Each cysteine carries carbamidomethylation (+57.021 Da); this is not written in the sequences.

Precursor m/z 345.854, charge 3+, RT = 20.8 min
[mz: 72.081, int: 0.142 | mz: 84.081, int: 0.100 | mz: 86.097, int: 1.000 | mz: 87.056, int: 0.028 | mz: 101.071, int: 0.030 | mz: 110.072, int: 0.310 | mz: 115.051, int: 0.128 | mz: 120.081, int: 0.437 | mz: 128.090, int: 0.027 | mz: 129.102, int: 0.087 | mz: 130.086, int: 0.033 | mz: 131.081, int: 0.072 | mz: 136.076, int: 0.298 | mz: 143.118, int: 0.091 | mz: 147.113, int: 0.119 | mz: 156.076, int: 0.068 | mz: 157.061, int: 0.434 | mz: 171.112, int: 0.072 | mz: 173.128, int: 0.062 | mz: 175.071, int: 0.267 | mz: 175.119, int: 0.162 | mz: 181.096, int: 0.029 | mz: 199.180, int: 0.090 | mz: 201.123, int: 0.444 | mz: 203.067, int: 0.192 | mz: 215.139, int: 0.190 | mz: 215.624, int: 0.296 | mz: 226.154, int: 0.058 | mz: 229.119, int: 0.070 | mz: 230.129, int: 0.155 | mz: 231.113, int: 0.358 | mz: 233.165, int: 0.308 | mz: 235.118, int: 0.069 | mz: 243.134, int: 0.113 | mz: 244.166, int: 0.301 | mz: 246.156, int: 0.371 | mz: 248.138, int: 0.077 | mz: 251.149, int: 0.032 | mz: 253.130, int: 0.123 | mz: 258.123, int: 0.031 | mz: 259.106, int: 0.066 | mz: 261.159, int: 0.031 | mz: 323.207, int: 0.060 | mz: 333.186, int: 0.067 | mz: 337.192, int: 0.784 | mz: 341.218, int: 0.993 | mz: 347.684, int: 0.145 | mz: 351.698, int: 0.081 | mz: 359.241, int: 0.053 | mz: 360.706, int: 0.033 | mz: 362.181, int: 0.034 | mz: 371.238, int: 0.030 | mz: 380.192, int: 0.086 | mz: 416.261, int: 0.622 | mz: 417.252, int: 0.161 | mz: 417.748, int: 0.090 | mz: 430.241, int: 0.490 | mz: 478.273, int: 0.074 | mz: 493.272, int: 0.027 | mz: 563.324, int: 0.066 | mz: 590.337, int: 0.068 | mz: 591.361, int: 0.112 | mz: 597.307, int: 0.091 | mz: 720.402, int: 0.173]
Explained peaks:
L/I immonium: 86.097
y3: 341.218
H immonium: 110.072
y2: 244.166
a2: 175.071
b2: 203.067
y6: 720.402
y7^2: 417.252
y1: 147.113
y5: 591.361
K-NH3 immonium: 84.081
y1-H2O: 129.102
internal ELH: 380.192
y6-H2O^2: 351.698
y4: 478.273
y3^2: 171.112
y3-H2O: 323.207
y2-H2O: 226.154
internal ELH-H2O: 362.181
y1-NH3: 130.086
y6^2: 360.706
Candidates, best first:
#1 SDLELHPPK - confident
Modifications: none
Theoretical neutral mass: 1034.5397 Da
Matched intensity: 37%
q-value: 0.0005
From protein: Cytochrome c1, heme protein, mitochondrial (PSYICH_LOCUS10182, A0A9P0D3K0)
Location: 66-74
Species: Psylliodes chrysocephalus
Termini: one end was not made by the enzyme
Stretches of unproven order: S1-D2

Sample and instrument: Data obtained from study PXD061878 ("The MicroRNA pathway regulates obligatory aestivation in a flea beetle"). The analysed material came from Psylliodes chrysocephalus. Sample conditions: material: whole body, adult females (pool of 4). The proteins had been digested by trypsin. Instrument: Q Exactive; fragmentation: HCD.